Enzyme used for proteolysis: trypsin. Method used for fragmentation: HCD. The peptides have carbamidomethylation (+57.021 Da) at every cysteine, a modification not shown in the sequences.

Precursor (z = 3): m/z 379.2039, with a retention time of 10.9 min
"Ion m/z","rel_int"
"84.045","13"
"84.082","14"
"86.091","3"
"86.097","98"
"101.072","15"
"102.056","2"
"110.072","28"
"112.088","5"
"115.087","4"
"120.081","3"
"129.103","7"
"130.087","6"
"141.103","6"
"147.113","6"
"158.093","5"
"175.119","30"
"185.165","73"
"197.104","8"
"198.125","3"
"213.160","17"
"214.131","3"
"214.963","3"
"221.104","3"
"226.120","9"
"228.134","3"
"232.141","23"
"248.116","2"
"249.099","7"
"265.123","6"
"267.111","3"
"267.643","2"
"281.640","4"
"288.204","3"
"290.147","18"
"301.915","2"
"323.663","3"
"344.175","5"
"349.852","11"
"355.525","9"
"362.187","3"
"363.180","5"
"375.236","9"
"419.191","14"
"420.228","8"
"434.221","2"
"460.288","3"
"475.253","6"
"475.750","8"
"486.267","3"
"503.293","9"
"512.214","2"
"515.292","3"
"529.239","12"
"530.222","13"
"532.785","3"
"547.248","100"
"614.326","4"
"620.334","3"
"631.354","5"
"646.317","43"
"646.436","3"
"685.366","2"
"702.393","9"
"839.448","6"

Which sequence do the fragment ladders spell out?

Precursor at m/z 379.2039 and 3+, hence neutral mass 1134.590 Da.

Stepping through the y ions from the C-terminus, beginning from water plus a proton (19.018):
y1 175.119: +156.101 = R
y2 288.204: +113.085 = L/I
y3 375.236: +87.032 = S
y4 503.293: +128.057 = Q
y5 631.354: +128.061 = Q
y6 702.393: +71.039 = A
y7 839.448: +137.055 = H
Subtracting the last y ion from MH+: 296.15 = a gap, left open

What the steps support is {296.15}HAQQSLR; they leave the rest open. Leu and Ile weigh the same, so both are written L.

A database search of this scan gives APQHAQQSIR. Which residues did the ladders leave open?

296.15 Da is APQ, whose residues add up to 296.148.
Calculated mass 1134.589 Da; observed 1134.590 Da.

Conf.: almost certain
Peaks accounted for:
imm(Q-NH3): 84.045
imm(L/I): 86.097
imm(Q): 101.072
imm(H): 110.072
imm(R-NH3): 112.088
a2: 141.103
y1-NH3: 158.093
y1: 175.119
y2: 288.204
y9 3+: 355.525
internal PQH: 363.180
y3: 375.236
y7 2+: 420.228
b4: 434.221
y8-H2O 2+: 475.253
y8-NH3 2+: 475.750
y4-NH3: 486.267
y4: 503.293
y9 2+: 532.785
y5-NH3: 614.326
y5: 631.354
y6-NH3: 685.366
y6: 702.393
y7: 839.448